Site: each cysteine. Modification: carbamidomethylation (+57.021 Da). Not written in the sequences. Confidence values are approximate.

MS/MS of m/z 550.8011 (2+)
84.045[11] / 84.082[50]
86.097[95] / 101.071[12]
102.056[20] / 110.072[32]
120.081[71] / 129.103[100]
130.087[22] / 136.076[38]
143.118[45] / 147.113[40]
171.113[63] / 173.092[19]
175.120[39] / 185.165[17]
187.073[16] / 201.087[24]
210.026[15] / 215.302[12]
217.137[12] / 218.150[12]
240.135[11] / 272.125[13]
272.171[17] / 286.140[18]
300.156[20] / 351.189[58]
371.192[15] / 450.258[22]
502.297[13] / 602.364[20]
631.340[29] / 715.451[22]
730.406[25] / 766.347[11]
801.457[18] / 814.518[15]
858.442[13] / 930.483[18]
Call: VAEAVEAAAAAK
Probability correct: 99%
Mods: none
Theoretical neutral mass: 1099.5873 Da
Matched intensity: 46%
Cleavages seen: 7 of 11
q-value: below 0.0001
Organism: Ectocarpus siliculosus
Order not shown by the fragments: V1-A2
Explained peaks: y1 (147.113) | y2 (218.150) | y6 (502.297) | y7 (631.340) | y8 (730.406) | y9 (801.457) | y10 (930.483) | b2 (171.113) | b3 (300.156) | b4 (371.192) | y1-H2O (129.103) | y1-NH3 (130.087) | a2 (143.118) | internal-AEA (272.125) | immonium E-H2O (84.045) | immonium K-NH3 (84.082) | immonium E (102.056)
Likely co-fragmented peptide: EGVVLAVEKR, charge 2, m/z 550.33; its peaks: y1 (175.120) | b2 (187.073) | b3 (286.140) | y5 (602.364) | y6 (715.451) | y7 (814.518)

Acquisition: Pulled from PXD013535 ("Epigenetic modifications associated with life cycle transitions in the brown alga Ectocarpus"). Species: Ectocarpus siliculosus. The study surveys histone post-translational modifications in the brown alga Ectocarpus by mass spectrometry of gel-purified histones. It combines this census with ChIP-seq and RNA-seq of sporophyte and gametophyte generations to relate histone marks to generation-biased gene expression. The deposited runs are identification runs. The sample: strain: Ec32; material: histones from isolated nuclei; extract: acid-extracted histones, SDS-PAGE gel band, protease digest. Digest: trypsin. Mass spectrometer: Q Exactive HF-X. Fragmentation method: HCD.